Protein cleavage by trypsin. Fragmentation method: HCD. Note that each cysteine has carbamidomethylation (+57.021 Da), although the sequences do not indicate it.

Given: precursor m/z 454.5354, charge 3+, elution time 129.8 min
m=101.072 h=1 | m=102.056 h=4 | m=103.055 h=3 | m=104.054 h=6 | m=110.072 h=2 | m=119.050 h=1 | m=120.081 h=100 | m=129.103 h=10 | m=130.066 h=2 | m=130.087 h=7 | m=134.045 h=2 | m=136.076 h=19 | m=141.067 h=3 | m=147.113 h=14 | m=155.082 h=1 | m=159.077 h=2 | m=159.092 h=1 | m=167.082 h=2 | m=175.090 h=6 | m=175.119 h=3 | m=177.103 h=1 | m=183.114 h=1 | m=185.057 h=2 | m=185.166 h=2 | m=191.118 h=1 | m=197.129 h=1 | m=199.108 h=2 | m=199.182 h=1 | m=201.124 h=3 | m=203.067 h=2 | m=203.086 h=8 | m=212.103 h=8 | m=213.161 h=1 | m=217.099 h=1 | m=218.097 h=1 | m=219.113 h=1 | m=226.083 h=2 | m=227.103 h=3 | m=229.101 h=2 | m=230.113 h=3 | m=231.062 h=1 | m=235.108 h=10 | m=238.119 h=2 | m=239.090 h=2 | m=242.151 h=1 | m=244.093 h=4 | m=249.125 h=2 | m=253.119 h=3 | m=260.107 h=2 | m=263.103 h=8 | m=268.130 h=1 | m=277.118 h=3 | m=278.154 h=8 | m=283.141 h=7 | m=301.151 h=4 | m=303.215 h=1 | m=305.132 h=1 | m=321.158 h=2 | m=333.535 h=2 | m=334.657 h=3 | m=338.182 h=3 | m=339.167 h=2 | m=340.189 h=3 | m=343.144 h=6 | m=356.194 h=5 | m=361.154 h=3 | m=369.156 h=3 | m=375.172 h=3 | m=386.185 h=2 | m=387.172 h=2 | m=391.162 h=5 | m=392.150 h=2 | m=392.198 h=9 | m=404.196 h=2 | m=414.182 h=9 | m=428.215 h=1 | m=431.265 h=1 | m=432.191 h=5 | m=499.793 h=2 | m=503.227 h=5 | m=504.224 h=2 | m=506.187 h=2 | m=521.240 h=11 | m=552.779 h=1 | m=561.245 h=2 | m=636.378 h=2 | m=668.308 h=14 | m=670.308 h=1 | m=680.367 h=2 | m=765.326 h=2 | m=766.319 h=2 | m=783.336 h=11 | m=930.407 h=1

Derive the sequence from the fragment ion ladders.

The precursor has m/z 454.5354 and charge 3+, which gives a neutral mass of 1360.584 Da.

y fragments, read from the C-terminus, starting with one water and one proton (19.018):
y1 147.113: +128.095 = K
y2 278.154: +131.041 = M
y3 392.198: +114.044 = N
y4 521.240: +129.042 = E
y5 668.308: +147.068 = F
y6 783.336: +115.028 = D
y7 930.407: +147.071 = F
Mass difference, last y ion to MH+: 431.18 = an unassigned stretch

Take a proton (1.007) as the start and read the b series from the N-terminus:
b2 203.086: +202.079 = a mass that would fit A + M, or D + S, or T + T
b3 260.107: +57.021 = G
b4 361.154: +101.047 = T
b5 432.191: +71.037 = A

So far the sequence reads {202.079}GTAFDFENMK, with masses in place of the unread parts.

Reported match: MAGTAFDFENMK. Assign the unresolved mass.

MA accounts for the 202.079 gap (calc. 202.078).
Total: 1360.579 Da calculated, 1360.584 Da from the precursor.

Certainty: 0.99
Labelled peaks: 147.113 (y1), 278.154 (y2), 392.198 (y3), 521.240 (y4), 668.308 (y5), 334.657 (y5^2), 783.336 (y6), 930.407 (y7), 387.172 (y10^3), 203.086 (b2), 260.107 (b3), 361.154 (b4), 432.191 (b5), 129.103 (y1-18), 130.087 (y1-17), 375.172 (y3-17), 503.227 (y4-18), 765.326 (y6-18), 343.144 (b4-18), 414.182 (b5-18), 561.245 (b6-18), 175.090 (a2), 404.196 (a5), 141.067 (int GT-18), 159.077 (int GT), 191.118 (int AF-28), 212.103 (int AGT-18), 219.113 (int AF), 226.083 (int EN-18), 230.113 (int AGT), 235.108 (int FD-28), 244.093 (int EN), 249.125 (int FE-28), 263.103 (int FD), 277.118 (int FE), 301.151 (int AGTA), 391.162 (int FEN), 506.187 (int DFEN), 102.056 (imm. E), 104.054 (imm. M), 120.081 (imm. F)